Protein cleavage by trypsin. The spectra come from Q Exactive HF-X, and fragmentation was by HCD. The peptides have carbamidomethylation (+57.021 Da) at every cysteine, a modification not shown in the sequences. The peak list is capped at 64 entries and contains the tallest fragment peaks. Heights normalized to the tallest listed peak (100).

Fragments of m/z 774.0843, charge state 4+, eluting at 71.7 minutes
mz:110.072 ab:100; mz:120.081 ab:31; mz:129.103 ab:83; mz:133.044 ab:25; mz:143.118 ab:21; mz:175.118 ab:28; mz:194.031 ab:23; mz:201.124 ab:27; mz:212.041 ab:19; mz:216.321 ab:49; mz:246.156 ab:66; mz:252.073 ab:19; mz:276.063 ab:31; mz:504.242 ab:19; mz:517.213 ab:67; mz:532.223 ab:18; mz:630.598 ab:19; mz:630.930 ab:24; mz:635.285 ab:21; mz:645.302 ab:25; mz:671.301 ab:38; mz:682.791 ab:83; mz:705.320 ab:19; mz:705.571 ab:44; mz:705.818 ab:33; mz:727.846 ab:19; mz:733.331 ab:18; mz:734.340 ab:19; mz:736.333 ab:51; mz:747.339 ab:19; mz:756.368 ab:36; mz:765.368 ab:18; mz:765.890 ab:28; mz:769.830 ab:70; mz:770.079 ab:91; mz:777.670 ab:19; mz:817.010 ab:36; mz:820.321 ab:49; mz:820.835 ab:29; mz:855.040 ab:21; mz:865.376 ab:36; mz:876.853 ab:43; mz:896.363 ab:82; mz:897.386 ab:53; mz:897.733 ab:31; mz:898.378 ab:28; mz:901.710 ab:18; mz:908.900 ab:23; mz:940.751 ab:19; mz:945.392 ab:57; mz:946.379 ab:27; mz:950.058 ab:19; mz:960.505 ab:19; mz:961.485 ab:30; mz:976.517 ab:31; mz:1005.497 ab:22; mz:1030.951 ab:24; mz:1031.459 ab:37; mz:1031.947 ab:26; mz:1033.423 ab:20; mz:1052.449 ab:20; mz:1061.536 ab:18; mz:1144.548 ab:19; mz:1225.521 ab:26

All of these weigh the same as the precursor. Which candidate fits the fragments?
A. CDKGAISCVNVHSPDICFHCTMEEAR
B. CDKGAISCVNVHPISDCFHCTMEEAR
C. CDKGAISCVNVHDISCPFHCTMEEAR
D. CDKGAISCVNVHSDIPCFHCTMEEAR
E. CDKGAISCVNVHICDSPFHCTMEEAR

Candidate E.

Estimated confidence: secure
Assignments: H immonium = 110.07, precursor-NH3++++ isotope = 770.08, y11++ = 682.79, y7+ = 896.36, precursor-NH3++++ = 769.83, y8++ = 517.21, y2+ = 246.16, y15++ = 945.39, y23+++ = 897.39, y6+ = 736.33, y13++ = 820.32, y24++++ isotope = 705.57, y14++ = 876.85, b12++ = 671.30, b18++ isotope = 1031.46, b15++ = 865.38, y20+++ = 817.01, y24++++ 2nd isotope = 705.82, b2+ = 276.06, F immonium = 120.08, y1+ = 175.12, internal-IS = 201.12, b6+ = 645.30, a1+ = 133.04, y15+++ isotope = 630.93, b18++ = 1030.95, b16++ = 908.90, y5+ = 635.29, y8+ = 1033.42, b13++ = 727.85, b24+++ = 950.06, y24++++ = 705.32, y4+ = 504.24, y15+++ = 630.60, b19+++ = 733.33, b5+ = 532.22